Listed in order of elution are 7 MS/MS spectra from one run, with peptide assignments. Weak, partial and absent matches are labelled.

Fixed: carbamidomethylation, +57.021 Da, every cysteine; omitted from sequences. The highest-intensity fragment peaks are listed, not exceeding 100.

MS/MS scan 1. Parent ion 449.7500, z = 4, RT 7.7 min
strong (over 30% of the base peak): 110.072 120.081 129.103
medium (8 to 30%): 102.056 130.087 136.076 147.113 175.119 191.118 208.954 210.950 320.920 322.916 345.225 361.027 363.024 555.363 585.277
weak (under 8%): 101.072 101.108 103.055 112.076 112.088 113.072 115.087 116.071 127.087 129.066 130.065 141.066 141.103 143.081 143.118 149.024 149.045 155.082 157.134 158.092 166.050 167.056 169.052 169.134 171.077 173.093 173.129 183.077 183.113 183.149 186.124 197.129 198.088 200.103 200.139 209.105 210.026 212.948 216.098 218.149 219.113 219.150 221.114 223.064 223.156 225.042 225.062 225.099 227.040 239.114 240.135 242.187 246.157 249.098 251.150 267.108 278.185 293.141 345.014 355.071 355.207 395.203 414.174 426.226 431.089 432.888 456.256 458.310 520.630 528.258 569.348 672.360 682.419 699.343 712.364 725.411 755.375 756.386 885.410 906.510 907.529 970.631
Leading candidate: FAQSTNLKSHILTHAK
Match confidence: confident
Error: -1.8 ppm | Residues whose order the peaks leave open: F1-A2, S4-K8, S9-H10
Ion assignments:
* 101.072 = immonium Q
* 101.108 = immonium K
* 110.072 = immonium H
* 120.081 = immonium F
* 129.103 = y1-H2O
* 130.087 = y1-NH3
* 147.113 = y1
* 191.118 = a2
* 200.139 = y2-H2O
* 218.149 = y2
* 219.113 = b2
* 355.207 = y3
* 456.256 = y4
* 569.348 = y5
* 682.419 = y6
* 725.411 = y13^2
* 906.510 = y8

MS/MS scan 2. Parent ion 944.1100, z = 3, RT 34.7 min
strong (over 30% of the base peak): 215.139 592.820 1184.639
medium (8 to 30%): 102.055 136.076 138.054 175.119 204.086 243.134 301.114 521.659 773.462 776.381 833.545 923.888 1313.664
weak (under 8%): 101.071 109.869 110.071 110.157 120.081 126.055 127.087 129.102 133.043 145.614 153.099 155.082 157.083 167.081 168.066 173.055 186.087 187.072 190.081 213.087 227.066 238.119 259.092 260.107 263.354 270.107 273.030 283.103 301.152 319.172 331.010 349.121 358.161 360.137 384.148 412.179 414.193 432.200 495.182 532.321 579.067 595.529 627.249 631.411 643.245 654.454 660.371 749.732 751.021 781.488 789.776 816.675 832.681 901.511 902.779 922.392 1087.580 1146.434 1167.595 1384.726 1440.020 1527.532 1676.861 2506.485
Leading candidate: LEDGQTADGQTEEAAEPGEQLQTQKR selected as M+1
Match confidence: fairly confident
Residues whose order the peaks leave open: L1-E2, G4-A14, G18-E19, T23-K25
Ion assignments:
* 101.071 = immonium Q
* 102.055 = immonium E
* 127.087 = internal-PG-CO
* 155.082 = internal-PG
* 173.055 = internal-DG
* 175.119 = y1
* 186.087 = internal-GQ
* 187.072 = internal-AD
* 215.139 = a2
* 243.134 = b2
* 259.092 = internal-EE
* 301.114 = internal-DGQ
* 301.152 = internal-QTA
* 358.161 = b3
* 360.137 = internal-TEE
* 412.179 = internal-PGEQ
* 532.321 = y4
* 592.820 = y10^2
* 660.371 = y5
* 773.462 = y6
* 901.511 = y7
* 1087.580 = y9
* 1167.595 = y10-NH3
* 1184.639 = y10
* 1313.664 = y11
* 1384.726 = y12

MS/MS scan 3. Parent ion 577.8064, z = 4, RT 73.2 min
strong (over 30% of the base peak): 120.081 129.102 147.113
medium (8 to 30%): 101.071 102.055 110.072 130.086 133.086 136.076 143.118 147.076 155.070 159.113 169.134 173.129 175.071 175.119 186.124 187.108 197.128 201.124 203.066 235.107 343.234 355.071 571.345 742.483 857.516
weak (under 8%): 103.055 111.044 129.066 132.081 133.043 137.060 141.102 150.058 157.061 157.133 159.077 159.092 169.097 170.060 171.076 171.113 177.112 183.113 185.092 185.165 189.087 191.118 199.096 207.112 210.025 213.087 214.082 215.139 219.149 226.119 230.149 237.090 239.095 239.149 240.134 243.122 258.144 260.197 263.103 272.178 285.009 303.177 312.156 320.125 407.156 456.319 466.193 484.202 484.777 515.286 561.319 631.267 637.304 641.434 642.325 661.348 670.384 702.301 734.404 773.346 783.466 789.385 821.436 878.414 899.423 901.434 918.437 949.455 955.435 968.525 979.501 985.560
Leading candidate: VSDFGLTKEASSTQDTGKLPVK
Match confidence: fairly confident
Error: +0.3 ppm | Residues whose order the peaks leave open: V1-S2, D3-T13, G17-K18, P20-V21
Ion assignments:
* 101.071 = immonium Q
* 102.055 = immonium E
* 120.081 = immonium F
* 129.102 = y1-H2O
* 130.086 = y1-NH3
* 147.113 = y1
* 159.113 = a2
* 169.097 = b2-H2O
* 187.108 = b2
* 320.125 = internal-DFG
* 343.234 = y3
* 407.156 = internal-SDFG
* 456.319 = y4
* 484.777 = y9-NH3^2
* 641.434 = y6
* 742.483 = y7
* 857.516 = y8
* 918.437 = b18-NH3^2
* 985.560 = y9

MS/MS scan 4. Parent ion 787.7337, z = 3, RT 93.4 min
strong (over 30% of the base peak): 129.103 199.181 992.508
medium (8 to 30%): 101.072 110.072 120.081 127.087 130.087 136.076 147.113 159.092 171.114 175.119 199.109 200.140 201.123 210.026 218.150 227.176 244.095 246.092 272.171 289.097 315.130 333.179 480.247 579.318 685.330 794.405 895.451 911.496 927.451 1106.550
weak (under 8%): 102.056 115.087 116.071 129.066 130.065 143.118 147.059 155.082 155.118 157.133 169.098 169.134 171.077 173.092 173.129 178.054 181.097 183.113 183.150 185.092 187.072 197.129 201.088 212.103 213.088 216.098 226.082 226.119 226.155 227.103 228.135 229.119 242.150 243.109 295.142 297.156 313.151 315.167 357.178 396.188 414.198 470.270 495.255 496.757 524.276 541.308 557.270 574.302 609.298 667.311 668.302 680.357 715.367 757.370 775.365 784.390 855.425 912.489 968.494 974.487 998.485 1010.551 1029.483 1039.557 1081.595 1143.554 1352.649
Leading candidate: LIGDAAK(carb)NQVAMNPTNTVFDAK
Match confidence: tentative
Not ruled out: (carb)-LIGDAAKNQVAMNPTNTVFDAK (doubtful)
Ion assignments for the first candidate:
* 101.072 = immonium Q
* 120.081 = immonium F
* 129.103 = y1-H2O
* 130.087 = y1-NH3
* 147.113 = y1
* 199.181 = a2
* 200.140 = y2-H2O
* 201.123 = y2-NH3
* 218.150 = y2
* 227.176 = b2
* 244.095 = internal-GDA
* 295.142 = internal-NPT-H2O
* 313.151 = internal-NPT
* 315.130 = internal-GDAA
* 315.167 = y3-H2O
* 333.179 = y3
* 357.178 = internal-IGDA
* 414.198 = internal-PTNT
* 480.247 = y4
* 496.757 = y9^2
* 541.308 = b6
* 579.318 = y5
* 680.357 = y6
* 784.390 = b15^2
* 794.405 = y7
* 895.451 = y8
* 974.487 = y9-H2O
* 992.508 = y9
* 1106.550 = y10
* 1352.649 = b13-NH3

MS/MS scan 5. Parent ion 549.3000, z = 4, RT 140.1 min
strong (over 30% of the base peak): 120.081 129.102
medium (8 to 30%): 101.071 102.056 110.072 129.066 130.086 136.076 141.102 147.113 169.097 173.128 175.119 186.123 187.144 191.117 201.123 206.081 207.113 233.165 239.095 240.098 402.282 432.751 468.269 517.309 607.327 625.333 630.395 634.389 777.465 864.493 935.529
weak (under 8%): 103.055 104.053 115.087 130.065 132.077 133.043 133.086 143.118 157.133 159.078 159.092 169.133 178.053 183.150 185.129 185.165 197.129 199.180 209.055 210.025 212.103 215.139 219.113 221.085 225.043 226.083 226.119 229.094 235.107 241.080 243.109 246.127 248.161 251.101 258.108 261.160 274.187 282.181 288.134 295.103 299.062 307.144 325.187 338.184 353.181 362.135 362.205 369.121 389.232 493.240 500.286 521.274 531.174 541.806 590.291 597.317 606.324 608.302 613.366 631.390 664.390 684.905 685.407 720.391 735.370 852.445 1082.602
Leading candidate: EQIK(carb)TLNNKFASFIDKVR
Match confidence: leaning
Ion assignments:
* 101.071 = immonium Q
* 102.056 = a1
* 120.081 = immonium F
* 175.119 = y1
* 240.098 = b2-H2O
* 241.080 = b2-NH3
* 258.108 = b2
* 274.187 = y2
* 353.181 = b3-H2O
* 389.232 = y6^2
* 402.282 = y3
* 432.751 = y7^2
* 468.269 = y8^2
* 500.286 = y4-NH3
* 517.309 = y4
* 541.806 = y9^2
* 613.366 = y5-NH3
* 625.333 = b5-H2O
* 630.395 = y5
* 777.465 = y6
* 864.493 = y7
* 935.529 = y8
* 1082.602 = y9

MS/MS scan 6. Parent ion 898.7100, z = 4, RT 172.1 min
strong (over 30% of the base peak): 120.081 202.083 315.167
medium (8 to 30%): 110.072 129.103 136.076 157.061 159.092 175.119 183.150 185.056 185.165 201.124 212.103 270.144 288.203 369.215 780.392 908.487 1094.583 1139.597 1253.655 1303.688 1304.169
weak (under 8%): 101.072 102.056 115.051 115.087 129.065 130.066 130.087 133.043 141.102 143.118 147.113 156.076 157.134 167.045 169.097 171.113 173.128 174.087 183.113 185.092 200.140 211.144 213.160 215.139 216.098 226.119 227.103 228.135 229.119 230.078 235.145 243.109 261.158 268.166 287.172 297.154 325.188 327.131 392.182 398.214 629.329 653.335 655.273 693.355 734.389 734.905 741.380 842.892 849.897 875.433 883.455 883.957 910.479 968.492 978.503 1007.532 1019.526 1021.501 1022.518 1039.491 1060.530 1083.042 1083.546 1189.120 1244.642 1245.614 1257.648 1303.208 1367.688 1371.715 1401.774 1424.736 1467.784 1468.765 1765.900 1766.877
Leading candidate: SNLVDNTNQVEVLQRDPNSPLYSVKSFEELR selected as M+1
Match confidence: fairly confident
Residues whose order the peaks leave open: S1-N2, V4-Q9, Q14-D16, P17-S19, P20-L21, S23-V24, F27-E29
Ion assignments:
* 101.072 = immonium Q
* 102.056 = immonium E
* 120.081 = immonium F
* 136.076 = immonium Y
* 174.087 = a2
* 175.119 = y1
* 183.150 = internal-PL-CO
* 185.056 = b2-NH3
* 185.092 = internal-SP
* 185.165 = internal-LV-CO
* 200.140 = internal-NL-CO
* 201.124 = internal-VE-CO
* 202.083 = b2
* 211.144 = internal-PL
* 212.103 = internal-PN
* 213.160 = internal-LV
* 216.098 = internal-NT
* 228.135 = internal-NL
* 229.119 = internal-VE
* 230.078 = internal-DN
* 243.109 = internal-NQ
* 287.172 = a3
* 288.203 = y2
* 297.154 = b3-H2O
* 315.167 = b3
* 327.131 = internal-DPN
* 629.329 = y10^2
* 693.355 = y5
* 734.389 = y12^2
* 780.392 = y6
* 883.455 = y15^2
* 883.957 = y15^2 isotope
* 908.487 = y7
* 1083.042 = y18^2
* 1083.546 = y18^2 isotope
* 1094.583 = y9
* 1139.597 = y19^2
* 1189.120 = y20^2
* 1244.642 = y21-H2O^2
* 1253.655 = y21^2
* 1257.648 = y10
* 1303.208 = y22^2
* 1467.784 = y12
* 1765.900 = y15

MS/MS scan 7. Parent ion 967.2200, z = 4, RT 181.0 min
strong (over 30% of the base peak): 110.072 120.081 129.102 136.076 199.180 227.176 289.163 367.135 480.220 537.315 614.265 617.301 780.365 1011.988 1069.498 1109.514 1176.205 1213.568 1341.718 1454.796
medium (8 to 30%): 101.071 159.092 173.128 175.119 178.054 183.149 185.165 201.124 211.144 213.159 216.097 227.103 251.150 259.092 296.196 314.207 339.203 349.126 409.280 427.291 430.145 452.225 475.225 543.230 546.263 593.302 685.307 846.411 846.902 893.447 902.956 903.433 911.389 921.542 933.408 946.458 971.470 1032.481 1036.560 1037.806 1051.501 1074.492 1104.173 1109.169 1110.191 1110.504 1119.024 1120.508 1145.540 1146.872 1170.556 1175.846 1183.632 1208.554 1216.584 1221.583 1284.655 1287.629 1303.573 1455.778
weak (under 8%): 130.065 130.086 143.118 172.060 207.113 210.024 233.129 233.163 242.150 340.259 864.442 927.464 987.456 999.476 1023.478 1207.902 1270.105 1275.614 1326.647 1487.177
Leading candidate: LLISLSQGN(deam)RDESTNVDMSLAQRDAQELYAAGENR
Match confidence: tentative
Not ruled out: LLISLSQ(deam)GNRDESTNVDMSLAQRDAQELYAAGENR (doubtful); LLISLSQGNRDESTN(deam)VDMSLAQRDAQELYAAGENR (doubtful); LLISLSQGNRDESTNVDMSLAQRDAQELYAAGENR selected as M+1 (doubtful)
Ion assignments for the first candidate:
* 101.071 = immonium Q
* 136.076 = immonium Y
* 175.119 = y1
* 199.180 = a2
* 227.176 = b2
* 289.163 = y2
* 296.196 = internal-LIS-H2O
* 314.207 = internal-LIS
* 340.259 = b3
* 409.280 = b4-H2O
* 427.291 = b4
* 475.225 = y4
* 546.263 = y5
* 617.301 = y6
* 780.365 = y7
* 846.411 = y15^2
* 893.447 = y8
* 902.956 = y16^2
* 946.458 = y17^2
* 1011.988 = y18^2
* 1037.806 = y28^3
* 1069.498 = y19^2
* 1109.514 = y30^3
* 1119.024 = y20^2
* 1176.205 = y32^3
* 1221.583 = y11
* 1270.105 = y23^2

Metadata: Species of origin: Homo sapiens. Digestion enzyme: trypsin. The data were collected using HCD fragmentation.